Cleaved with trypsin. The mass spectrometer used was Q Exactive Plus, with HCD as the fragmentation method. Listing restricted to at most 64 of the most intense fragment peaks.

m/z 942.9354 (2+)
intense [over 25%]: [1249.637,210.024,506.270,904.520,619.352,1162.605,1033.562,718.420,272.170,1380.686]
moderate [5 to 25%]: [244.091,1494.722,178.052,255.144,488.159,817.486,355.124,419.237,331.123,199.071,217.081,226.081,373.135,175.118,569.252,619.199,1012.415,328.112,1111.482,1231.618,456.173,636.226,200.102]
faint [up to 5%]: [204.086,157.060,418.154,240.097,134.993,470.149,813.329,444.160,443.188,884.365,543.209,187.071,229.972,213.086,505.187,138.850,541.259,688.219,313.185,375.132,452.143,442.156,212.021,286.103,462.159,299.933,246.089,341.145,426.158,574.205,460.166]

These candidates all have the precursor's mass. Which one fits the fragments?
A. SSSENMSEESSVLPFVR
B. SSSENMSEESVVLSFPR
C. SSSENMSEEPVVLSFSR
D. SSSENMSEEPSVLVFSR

The answer is B, SSSENMSEESVVLSFPR.

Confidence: 0.99
Ion assignments: {"y11": 1249.637, "y4": 506.270, "y8": 904.520, "y5": 619.352, "y10": 1162.605, "y9": 1033.562, "y6": 718.420, "y2": 272.170, "y12": 1380.686, "b3-H2O": 244.091, "y13": 1494.722, "y2-NH3": 255.144, "b5-NH3": 488.159, "y7": 817.486, "y3": 419.237, "internal SEN": 331.123, "internal SE-H2O": 199.071, "internal SE": 217.081, "b4-H2O": 373.135, "y1": 175.118, "b6-NH3": 619.199, "y11-H2O": 1231.618, "b6": 636.226, "b2-H2O": 157.060, "internal SSEN": 418.154, "b5": 505.187, "internal ENM": 375.132, "internal NM": 246.089}